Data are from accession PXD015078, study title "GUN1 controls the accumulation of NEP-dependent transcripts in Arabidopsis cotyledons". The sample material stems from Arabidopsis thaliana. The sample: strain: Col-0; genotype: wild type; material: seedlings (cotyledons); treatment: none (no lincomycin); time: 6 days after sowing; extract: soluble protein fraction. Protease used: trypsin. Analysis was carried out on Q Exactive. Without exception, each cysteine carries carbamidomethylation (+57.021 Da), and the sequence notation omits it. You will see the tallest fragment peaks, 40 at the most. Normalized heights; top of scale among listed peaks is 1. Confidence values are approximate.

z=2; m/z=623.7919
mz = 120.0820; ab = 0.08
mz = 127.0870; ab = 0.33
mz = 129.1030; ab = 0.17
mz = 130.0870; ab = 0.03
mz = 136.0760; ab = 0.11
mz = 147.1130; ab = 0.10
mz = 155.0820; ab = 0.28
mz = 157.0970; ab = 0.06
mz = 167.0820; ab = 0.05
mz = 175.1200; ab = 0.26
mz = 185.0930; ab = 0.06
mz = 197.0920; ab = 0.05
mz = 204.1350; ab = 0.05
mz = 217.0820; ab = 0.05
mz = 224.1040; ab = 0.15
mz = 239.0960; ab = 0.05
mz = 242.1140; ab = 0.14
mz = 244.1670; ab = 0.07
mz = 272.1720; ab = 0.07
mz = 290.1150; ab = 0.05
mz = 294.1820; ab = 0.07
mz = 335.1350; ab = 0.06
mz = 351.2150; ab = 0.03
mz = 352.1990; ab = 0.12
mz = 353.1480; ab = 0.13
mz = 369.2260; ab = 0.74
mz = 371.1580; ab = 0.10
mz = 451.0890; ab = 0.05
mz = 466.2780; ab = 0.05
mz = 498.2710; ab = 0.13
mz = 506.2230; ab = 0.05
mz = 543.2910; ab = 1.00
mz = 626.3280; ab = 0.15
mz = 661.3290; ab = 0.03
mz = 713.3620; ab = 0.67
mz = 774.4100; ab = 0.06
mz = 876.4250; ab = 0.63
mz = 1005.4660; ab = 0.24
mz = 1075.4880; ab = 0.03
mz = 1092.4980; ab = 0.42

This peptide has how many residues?
The peptide is 11 residues long.

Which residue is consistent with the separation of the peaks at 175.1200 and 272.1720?
The separation is 97.0520, consistent with proline (P) at residue mass 97.0528.

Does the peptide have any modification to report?
No reportable modification.

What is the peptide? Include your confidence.
GPSEYSQEPPR
Confidence: confident, 99%
Alternative assignments: none

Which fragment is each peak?
* 175.1200 = y(1)
* 272.1720 = y(2)
* 369.2260 = y(3)
* 498.2710 = y(4)
* 626.3280 = y(5)
* 713.3620 = y(6)
* 876.4250 = y(7)
* 1005.4660 = y(8)
* 1092.4980 = y(9)
* 155.0820 = b(2)
* 242.1140 = b(3)
* 371.1580 = b(4)
* 351.2150 = y(3)-H2O
* 352.1990 = y(3)-NH3
* 224.1040 = b(3)-H2O
* 353.1480 = b(4)-H2O
* 127.0870 = a(2)
* 157.0970 = PS-CO internal
* 167.0820 = PS-H2O internal
* 185.0930 = PS internal
* 217.0820 = SE internal
* 136.0760 = immonium Y

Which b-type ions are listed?
b2, b3 and b4.

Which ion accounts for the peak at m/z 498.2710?
For m/z 498.2710, the assignment is y(4): the last 4 residues (EPPR), charge 1+.

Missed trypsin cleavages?
None.